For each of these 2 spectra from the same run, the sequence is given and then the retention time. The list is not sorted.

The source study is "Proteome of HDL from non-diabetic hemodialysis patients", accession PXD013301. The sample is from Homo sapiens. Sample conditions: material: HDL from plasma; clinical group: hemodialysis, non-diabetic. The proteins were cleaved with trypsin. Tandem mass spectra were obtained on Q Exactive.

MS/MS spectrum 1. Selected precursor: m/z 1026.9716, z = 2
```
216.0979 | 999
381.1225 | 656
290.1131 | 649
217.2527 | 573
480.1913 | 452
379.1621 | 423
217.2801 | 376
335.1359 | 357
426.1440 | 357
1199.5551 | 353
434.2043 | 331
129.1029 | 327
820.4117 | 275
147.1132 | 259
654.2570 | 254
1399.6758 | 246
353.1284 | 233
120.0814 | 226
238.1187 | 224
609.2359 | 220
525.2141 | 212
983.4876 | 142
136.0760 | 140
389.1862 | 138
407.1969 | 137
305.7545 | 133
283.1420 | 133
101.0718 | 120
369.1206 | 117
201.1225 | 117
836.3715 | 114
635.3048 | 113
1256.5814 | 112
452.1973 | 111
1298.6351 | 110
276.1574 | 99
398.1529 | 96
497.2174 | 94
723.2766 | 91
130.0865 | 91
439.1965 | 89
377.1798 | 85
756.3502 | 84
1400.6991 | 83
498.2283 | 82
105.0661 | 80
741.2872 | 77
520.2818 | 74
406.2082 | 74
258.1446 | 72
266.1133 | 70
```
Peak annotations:
147.1132  y1
276.1574  y2
407.1969  y3
520.2818  y4
635.3048  y5
983.4876  y8
1199.5551  y10
1298.6351  y11
1399.6758  y12
216.0979  b2
379.1621  b3
129.1029  y1-H2O
130.0865  y1-NH3
258.1446  y2-H2O
389.1862  y3-H2O
377.1798  int. FQT
439.1965  int. QYF
101.0718  imm Q
120.0814  imm F
136.0760  imm Y
Candidates:
1. SQYFQTVTDYGKDLMEK (good)
Elution time: 61.0 minutes

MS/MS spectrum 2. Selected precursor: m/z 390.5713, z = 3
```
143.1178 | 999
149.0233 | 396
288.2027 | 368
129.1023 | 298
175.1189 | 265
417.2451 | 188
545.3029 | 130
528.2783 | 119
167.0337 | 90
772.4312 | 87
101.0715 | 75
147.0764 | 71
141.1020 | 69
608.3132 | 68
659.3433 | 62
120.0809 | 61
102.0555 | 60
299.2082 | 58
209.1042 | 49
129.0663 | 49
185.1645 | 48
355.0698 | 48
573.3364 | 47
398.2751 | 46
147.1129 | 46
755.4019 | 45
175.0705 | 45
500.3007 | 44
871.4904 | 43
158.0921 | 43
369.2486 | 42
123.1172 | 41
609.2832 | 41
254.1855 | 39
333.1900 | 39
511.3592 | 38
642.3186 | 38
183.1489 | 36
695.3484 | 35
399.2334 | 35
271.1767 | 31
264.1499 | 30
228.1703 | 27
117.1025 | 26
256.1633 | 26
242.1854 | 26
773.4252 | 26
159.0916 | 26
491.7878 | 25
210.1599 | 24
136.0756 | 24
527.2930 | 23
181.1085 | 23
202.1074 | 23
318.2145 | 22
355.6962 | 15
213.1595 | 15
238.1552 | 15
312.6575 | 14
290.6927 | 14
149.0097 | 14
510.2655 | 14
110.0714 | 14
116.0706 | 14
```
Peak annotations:
175.1189  y1
288.2027  y2
417.2451  y3
545.3029  y4
659.3433  y5
772.4312  y6
871.4904  y7
500.3007  y8^2
299.2082  b2
398.2751  b3
511.3592  b4
158.0921  y1-NH3
271.1767  y2-NH3
399.2334  y3-H2O
527.2930  y4-H2O
528.2783  y4-NH3
264.1499  y4-H2O^2
642.3186  y5-NH3
755.4019  y6-NH3
491.7878  y8-NH3^2
141.1020  b2-H2O^2
143.1178  a1
185.1645  int. VL-CO
213.1595  int. VL
228.1703  int. KV
101.0715  imm Q
102.0555  imm E
Candidates:
1. [+57.0215]-IKVLNQELR (good)
Elution time: 26.0 minutes